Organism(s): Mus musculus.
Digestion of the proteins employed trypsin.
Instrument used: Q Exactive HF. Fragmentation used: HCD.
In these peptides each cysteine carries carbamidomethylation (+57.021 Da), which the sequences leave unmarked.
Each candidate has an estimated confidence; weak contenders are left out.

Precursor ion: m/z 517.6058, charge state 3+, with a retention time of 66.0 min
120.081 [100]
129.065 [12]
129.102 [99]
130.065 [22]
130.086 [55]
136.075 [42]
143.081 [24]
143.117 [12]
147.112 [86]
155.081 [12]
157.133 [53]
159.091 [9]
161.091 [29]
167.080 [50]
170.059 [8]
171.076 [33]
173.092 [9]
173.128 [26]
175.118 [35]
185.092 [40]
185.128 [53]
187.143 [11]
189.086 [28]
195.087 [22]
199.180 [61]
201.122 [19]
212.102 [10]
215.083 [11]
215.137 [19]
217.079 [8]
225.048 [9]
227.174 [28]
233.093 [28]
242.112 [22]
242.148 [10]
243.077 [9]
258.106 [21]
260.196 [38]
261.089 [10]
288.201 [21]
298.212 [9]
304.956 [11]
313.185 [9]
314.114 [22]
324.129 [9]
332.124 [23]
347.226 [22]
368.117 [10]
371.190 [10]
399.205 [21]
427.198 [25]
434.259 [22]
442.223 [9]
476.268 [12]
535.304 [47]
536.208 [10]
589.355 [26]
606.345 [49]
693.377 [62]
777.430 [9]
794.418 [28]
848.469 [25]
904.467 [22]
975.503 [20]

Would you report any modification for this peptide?
The answer is no.

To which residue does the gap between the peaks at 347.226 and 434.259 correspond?
The interval measures 87.033 and matches serine (S), residue mass 87.032.

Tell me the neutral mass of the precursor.
(m/z − 1.00728) × 3 = 1549.796 Da.

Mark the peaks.
| m/z | ion |
|---|---|
| 147.112 | y1 |
| 260.196 | y2 |
| 347.226 | y3 |
| 434.259 | y4 |
| 535.304 | y5 |
| 606.345 | y6 |
| 693.377 | y7 |
| 794.418 | y8 |
| 261.089 | b2 |
| 332.124 | b3 |
| 129.102 | y1-H2O |
| 130.086 | y1-NH3 |
| 904.467 | y10-H2O |
| 975.503 | y11-H2O |
| 243.077 | b2-H2O |
| 314.114 | b3-H2O |
| 427.198 | b4-H2O |
| 233.093 | a2 |
| 242.148 | internal LAG |
| 298.212 | internal ALL |
| 313.185 | internal LAGA |

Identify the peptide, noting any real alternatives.
#1 EMALLAGATSATSSIK 0.99

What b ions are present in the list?
b2 and b3.

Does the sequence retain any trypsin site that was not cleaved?
No.

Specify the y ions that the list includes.
y1, y2, y3, y4, y5, y6, y7 and y8.